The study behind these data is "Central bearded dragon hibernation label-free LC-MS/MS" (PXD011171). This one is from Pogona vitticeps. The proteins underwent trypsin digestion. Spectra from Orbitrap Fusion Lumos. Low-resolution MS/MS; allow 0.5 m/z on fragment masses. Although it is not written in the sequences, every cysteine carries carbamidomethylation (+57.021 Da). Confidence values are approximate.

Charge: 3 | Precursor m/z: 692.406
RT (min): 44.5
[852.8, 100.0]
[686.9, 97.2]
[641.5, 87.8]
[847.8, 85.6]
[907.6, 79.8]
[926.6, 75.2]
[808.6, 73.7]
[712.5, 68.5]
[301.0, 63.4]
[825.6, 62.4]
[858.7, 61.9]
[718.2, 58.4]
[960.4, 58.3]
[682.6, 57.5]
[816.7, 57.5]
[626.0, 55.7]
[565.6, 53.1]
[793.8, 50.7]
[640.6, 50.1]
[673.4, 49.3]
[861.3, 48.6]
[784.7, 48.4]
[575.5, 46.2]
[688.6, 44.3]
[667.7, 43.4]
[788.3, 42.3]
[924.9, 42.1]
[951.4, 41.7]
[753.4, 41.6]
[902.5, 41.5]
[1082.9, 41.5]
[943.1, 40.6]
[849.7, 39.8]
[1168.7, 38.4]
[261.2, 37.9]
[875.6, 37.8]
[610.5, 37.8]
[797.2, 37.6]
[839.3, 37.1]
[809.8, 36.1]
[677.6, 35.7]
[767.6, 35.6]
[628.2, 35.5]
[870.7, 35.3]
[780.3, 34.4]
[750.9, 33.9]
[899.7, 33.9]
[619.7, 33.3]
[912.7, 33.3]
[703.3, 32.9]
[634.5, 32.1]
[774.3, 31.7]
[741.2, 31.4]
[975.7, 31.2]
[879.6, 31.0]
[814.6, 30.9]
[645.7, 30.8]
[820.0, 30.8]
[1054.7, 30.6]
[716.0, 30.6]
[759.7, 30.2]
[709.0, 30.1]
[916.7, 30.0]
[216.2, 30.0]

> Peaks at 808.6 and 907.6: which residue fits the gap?
With a residue mass of 99.1, valine (V) matches the gap of 99.0.

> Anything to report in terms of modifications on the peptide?
No, there is none to report.

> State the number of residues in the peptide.
20 amino acid residues.

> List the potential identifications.
GVSKAVEHVNKTIAPALVNK
Conf.: very high, 99%
Next best: none

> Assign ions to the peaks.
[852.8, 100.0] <y16 2+>
[686.9, 97.2] <unknown>
[641.5, 87.8] <y6>
[847.8, 85.6] <unknown>
[907.6, 79.8] <b9>
[926.6, 75.2] <y9>
[808.6, 73.7] <b8>
[712.5, 68.5] <y7>
[301.0, 63.4] <unknown>
[825.6, 62.4] <y8>
[858.7, 61.9] <b17 2+>
[718.2, 58.4] <b14 2+>
[960.4, 58.3] <y18 2+>
[682.6, 57.5] <b13 2+>
[816.7, 57.5] <unknown>
[626.0, 55.7] <b12 2+>
[565.6, 53.1] <unknown>
[793.8, 50.7] <unknown>
[640.6, 50.1] <unknown>
[673.4, 49.3] <unknown>
[861.3, 48.6] <unknown>
[784.7, 48.4] <unknown>
[575.5, 46.2] <b11 2+>
[688.6, 44.3] <unknown>
[667.7, 43.4] <unknown>
[788.3, 42.3] <unknown>
[924.9, 42.1] <unknown>
[951.4, 41.7] <unknown>
[753.4, 41.6] <unknown>
[902.5, 41.5] <unknown>
[1082.9, 41.5] <unknown>
[943.1, 40.6] <unknown>
[849.7, 39.8] <unknown>
[1168.7, 38.4] <unknown>
[261.2, 37.9] <y2>
[875.6, 37.8] <unknown>
[610.5, 37.8] <unknown>
[797.2, 37.6] <unknown>
[839.3, 37.1] <unknown>
[809.8, 36.1] <b8 iso1>
[677.6, 35.7] <unknown>
[767.6, 35.6] <y14 2+>
[628.2, 35.5] <unknown>
[870.7, 35.3] <unknown>
[780.3, 34.4] <unknown>
[750.9, 33.9] <unknown>
[899.7, 33.9] <unknown>
[619.7, 33.3] <unknown>
[912.7, 33.3] <unknown>
[703.3, 32.9] <y13 2+>
[634.5, 32.1] <y12 2+>
[774.3, 31.7] <unknown>
[741.2, 31.4] <unknown>
[975.7, 31.2] <unknown>
[879.6, 31.0] <unknown>
[814.6, 30.9] <unknown>
[645.7, 30.8] <unknown>
[820.0, 30.8] <unknown>
[1054.7, 30.6] <y10>
[716.0, 30.6] <unknown>
[759.7, 30.2] <unknown>
[709.0, 30.1] <unknown>
[916.7, 30.0] <y17 2+>
[216.2, 30.0] <a3>

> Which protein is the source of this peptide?
phosphopyruvate hydratase (LOC110073260, A0A6J0SSP7), residues 100 to 119.